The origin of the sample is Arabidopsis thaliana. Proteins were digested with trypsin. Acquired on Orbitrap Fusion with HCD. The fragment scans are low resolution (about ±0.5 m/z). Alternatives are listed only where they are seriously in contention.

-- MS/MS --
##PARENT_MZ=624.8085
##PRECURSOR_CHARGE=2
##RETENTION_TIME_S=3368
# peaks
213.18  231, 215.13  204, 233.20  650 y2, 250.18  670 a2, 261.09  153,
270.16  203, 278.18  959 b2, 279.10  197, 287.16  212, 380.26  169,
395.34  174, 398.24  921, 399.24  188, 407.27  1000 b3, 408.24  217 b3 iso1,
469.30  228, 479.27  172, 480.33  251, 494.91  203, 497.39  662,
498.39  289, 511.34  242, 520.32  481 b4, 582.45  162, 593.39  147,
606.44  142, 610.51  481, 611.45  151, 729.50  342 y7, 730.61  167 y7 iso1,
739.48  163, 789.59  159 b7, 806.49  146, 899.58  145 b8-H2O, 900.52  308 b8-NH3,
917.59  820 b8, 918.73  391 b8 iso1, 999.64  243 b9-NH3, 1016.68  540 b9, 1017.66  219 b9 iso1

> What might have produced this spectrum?
NYELPDGQVIT (prob. 0.99)